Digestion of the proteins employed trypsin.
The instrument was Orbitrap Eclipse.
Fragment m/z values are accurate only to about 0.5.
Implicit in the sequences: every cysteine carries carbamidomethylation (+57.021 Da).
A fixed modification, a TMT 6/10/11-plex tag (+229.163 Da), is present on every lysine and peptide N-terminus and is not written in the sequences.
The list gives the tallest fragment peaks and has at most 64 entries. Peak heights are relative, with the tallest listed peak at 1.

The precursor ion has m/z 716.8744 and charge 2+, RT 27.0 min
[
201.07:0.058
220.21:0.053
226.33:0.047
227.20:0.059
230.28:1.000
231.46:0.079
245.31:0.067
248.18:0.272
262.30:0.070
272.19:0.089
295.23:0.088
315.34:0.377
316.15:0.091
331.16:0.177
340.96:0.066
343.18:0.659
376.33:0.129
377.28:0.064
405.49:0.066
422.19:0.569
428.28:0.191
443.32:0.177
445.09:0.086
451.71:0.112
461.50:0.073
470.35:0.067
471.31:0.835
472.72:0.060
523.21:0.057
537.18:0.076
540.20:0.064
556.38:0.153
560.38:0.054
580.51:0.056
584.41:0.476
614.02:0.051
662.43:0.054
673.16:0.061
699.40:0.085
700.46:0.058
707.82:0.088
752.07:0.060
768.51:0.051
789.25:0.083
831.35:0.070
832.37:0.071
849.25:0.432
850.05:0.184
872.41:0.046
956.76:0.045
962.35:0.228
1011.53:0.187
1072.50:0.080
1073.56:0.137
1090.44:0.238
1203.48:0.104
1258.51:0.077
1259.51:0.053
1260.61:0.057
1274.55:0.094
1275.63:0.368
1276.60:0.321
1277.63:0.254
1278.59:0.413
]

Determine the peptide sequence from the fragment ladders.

The precursor, m/z 716.8744 with charge state 2+, has neutral mass 1431.734 Da.

Starting from water plus a proton (19.018), the y series reads from the C-terminus:
y2 262.30: +243.28 = a mass that would fit D + Q, or E + N, or G + W, or R + S
y3 422.19: +159.89 = C(+57.02)
y4 537.18: +114.99 = D
y? 849.25: +312.07 = maybe R + R
y? 962.35: +113.10 = L/I
y? 1090.44: +128.09 = Q
Last y ion to MH+: 342.30 = L/I with the terminal +229.16

b ions in order from the N-terminus, measured from a proton (1.007):
b1 343.18: +342.17 = L/I with the terminal +229.16
b2 471.31: +128.13 = Q
b3 584.41: +113.10 = L/I
b5 768.51: +184.10 = a mass that would fit A + L/I, or P + S
b7 1011.53: +243.02 = a mass that would fit D + Q, or E + N, or G + W, or R + S
b9 1258.51: +246.98 = a mass that would fit C(+57.02) + S
What is left from the last b ion to MH+ less water: 156.22 = R

From b 768.51, y 537.18 and the neutral mass: 128.06 = Q
From b 1258.51, y 262.30 and the neutral mass: 87.06 = S

So far the sequence reads LQL<gap 184.10>QDCSR, with masses in place of the unread parts. Mass does not tell L from I, so L stands for either.

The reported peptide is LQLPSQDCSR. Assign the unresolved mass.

The gap of 184.10 is PS, calculated 184.085.
Peptide mass: 1431.734 Da (calculated).

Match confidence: 0.99
Matched peaks: [(262.30, "y_2"), (315.34, "a_1"), (343.18, "b_1"), (422.19, "y_3"), (443.32, "a_2"), (471.31, "b_2"), (472.72, "y_8-H2O++"), (537.18, "y_4"), (556.38, "a_3"), (584.41, "b_3"), (707.82, "precursor-H2O++"), (768.51, "b_5"), (831.35, "y_7-H2O"), (832.37, "y_7-NH3"), (849.25, "y_7"), (962.35, "y_8"), (1011.53, "b_7"), (1072.50, "y_9-H2O"), (1090.44, "y_9"), (1258.51, "b_9"), (1259.51, "b_9 M+1")]